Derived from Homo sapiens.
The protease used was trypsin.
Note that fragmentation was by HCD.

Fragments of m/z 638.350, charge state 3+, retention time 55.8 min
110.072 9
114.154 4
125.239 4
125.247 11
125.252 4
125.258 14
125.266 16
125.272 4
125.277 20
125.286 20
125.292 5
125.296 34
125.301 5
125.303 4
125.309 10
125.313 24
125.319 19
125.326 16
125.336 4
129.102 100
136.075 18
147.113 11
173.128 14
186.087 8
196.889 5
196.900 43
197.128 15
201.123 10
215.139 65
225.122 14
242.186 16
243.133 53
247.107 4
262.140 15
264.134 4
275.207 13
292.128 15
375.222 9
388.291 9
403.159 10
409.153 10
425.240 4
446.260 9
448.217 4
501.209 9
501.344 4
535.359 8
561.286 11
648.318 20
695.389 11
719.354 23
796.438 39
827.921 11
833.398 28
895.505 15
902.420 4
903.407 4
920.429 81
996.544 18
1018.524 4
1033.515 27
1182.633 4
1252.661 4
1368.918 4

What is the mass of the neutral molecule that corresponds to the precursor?
Result 1912.028 Da; calc: (m/z − 1.00728) × 3.

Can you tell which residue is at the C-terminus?
Lysine (K)

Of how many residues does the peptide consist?
Residue count: 16.

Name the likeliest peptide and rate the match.
* IKQYQAGQTVTC(+57.02)FLKK (confident, 99%)

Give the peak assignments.
147.113 [y1]; 275.207 [y2]; 388.291 [y3]; 535.359 [y4]; 695.389 [y5]; 796.438 [y6]; 895.505 [y7]; 996.544 [y8]; 1252.661 [y11]; 242.186 [b2]; 1018.524 [b9]; 129.102 [y1-H2O]; 827.921 [y14-NH3²⁺]; 136.075 [immonium Y]

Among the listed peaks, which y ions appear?
y1, y2, y3, y4, y5, y6, y7, y8 and y11.

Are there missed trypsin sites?
Number missed: 2, directly after K2 and K15.